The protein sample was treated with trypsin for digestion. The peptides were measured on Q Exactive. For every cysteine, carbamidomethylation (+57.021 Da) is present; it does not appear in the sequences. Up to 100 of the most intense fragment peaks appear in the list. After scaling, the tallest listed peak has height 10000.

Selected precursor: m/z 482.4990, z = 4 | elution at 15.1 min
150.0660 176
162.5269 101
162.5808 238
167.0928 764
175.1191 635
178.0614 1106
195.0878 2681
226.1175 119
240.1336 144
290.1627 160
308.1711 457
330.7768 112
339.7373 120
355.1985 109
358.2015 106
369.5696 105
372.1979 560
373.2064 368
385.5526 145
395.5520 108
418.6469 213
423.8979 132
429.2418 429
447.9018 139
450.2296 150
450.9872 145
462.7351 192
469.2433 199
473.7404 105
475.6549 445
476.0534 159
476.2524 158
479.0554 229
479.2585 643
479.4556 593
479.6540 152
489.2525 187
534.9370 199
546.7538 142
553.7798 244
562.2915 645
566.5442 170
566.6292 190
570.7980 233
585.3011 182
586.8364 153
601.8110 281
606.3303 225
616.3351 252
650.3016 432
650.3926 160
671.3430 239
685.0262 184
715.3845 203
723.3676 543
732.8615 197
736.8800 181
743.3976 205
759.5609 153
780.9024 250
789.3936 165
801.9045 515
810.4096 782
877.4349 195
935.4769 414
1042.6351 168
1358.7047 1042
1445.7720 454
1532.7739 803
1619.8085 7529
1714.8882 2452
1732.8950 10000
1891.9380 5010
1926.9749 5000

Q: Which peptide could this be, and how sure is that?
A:
1. GHLSSSPQRPHHSSTRR, high

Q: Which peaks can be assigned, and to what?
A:
m/z 175.12: y1
m/z 606.33: y5
m/z 743.40: y6
m/z 372.20: y6++
m/z 489.25: y8++
m/z 1358.70: y11
m/z 723.37: y12++
m/z 1532.77: y13
m/z 1619.81: y14
m/z 810.41: y14++
m/z 1732.90: y15
m/z 935.48: y16++
m/z 195.09: b2
m/z 308.17: b3
m/z 671.34: y11-NH3++
m/z 801.90: y14-NH3++
m/z 1714.89: y15-H2O
m/z 290.16: b3-H2O
m/z 167.09: a2
m/z 1926.97: prec
m/z 226.12: int. PQ

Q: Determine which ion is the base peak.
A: That's y15 at m/z 1732.8950, in other words the last 15 residues (LSSSPQRPHHSSTRR), charge 1+.

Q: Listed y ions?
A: y1, y5, y6, y8, y11, y12, y13, y14, y15 and y16.